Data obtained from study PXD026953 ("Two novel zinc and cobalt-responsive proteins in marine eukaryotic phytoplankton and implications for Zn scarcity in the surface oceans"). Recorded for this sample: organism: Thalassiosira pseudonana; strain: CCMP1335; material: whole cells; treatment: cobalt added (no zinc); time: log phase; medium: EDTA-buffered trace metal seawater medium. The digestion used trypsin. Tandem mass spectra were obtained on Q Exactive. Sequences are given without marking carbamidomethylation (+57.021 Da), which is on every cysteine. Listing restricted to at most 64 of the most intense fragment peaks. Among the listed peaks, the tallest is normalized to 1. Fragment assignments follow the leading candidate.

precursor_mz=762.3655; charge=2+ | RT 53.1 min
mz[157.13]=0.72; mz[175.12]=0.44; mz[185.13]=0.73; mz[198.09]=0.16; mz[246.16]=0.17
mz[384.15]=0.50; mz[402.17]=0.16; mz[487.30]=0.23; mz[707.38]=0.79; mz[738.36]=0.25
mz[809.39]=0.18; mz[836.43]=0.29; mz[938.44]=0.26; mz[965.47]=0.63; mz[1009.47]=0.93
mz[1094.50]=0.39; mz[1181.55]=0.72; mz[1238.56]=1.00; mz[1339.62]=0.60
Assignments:
mz,ion
157.13,a2
175.12,y1
185.13,b2
246.16,y2
487.30,y4
707.38,y6
836.43,y7
965.47,y8
1094.50,y9
1181.55,y10
1238.56,y11
1339.62,y12
Leading candidate: ALTGSEEEGYQIAR
Match confidence: probable
Elemental formula: C64H102N18O25; Calculated monoisotopic mass: 1522.7264 Da; Share of listed intensity explained: 73%; Backbone bonds with an ion: 10 of 13; Protein match: dolichyl-diphosphooligosaccharide--protein glycotransferase (THAPSDRAFT_4160, B8C135); Observed mass: 1522.716 Da; Residues whose order the peaks leave open: A1-L2, G9-Y10, Q11-I12